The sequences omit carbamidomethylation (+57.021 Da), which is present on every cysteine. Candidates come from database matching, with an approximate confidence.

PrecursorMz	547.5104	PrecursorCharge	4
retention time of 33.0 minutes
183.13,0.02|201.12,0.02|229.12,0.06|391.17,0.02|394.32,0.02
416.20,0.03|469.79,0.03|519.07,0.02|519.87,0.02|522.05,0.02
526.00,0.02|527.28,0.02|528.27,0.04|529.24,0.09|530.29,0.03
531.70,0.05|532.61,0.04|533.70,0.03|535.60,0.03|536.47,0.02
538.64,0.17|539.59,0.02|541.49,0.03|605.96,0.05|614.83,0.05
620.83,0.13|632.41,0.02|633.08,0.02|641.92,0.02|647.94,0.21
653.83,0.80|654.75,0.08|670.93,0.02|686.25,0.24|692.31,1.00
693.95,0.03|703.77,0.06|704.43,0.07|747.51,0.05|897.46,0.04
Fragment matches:
229.12 b2+
391.17 b7++
394.32 y6++
529.24 a5+
538.64 y13-H2O+++ or y13-NH3+++
605.96 y9++
620.83 y15+++
653.83 y16+++
686.25 y17-H2O+++
703.77 y11++
747.51 y12++
Candidate: IDVNDHSPVFFENEM[Oxidation]HLK, probability 0.90
Chemical formula: C97H143N25O31S | Error: +1.0 ppm | Intensity explained: 45% | Observed mass: 2186.012 Da | Peptide ends: one end was not made by the enzyme | Residues whose order the peaks leave open: I1-D2, N4-H6, P8-V9, F10-E12, N13-K18

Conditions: The sample: run type: standard; material: synthetic tryptic peptide pool. Instrument = Orbitrap Fusion ETD; fragmentation = CID. Low-resolution MS/MS; allow 0.5 m/z on fragment masses. Material: synthetic peptides.